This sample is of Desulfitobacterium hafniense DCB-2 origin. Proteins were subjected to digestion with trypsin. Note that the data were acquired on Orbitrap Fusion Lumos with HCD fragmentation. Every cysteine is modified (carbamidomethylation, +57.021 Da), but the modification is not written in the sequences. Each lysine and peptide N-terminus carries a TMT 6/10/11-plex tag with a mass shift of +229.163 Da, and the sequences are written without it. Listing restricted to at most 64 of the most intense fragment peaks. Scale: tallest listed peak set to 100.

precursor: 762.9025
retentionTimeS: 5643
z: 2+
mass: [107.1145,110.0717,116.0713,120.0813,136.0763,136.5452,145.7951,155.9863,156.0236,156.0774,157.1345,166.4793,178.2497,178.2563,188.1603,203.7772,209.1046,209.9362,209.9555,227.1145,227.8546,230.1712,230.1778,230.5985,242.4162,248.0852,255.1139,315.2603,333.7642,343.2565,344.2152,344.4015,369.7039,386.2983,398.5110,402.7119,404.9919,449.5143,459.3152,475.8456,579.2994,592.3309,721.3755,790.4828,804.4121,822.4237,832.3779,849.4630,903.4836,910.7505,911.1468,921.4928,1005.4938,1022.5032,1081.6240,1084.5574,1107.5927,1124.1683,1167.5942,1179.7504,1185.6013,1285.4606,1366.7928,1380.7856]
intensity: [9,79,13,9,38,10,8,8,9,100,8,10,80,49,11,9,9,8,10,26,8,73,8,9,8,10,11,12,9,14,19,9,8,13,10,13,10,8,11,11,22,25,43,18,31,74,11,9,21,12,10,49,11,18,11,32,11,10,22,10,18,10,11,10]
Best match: NFTETVYTLAH
Probability: 0.99
Mods: only the fixed ones; Precursor error: +5.3 ppm; Explained intensity: 50%; Bond coverage: 9 of 10; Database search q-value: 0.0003; Taxon: Desulfitobacterium hafniense; Specificity: one end was not made by the enzyme; Residues the ladder does not order: F2-T3
Peak annotations: imm H at 110.0717, imm F at 120.0813, imm Y at 136.0763, y1 at 156.0774, y2-H2O at 209.1046, y2 at 227.1145, cleaved tag at 230.1712, b1 at 344.2152, b3 at 592.3309, b4 at 721.3755, b5 at 822.4237, b6-H2O at 903.4836, b6 at 921.4928, b7 at 1084.5574, b8-H2O at 1167.5942, b8 at 1185.6013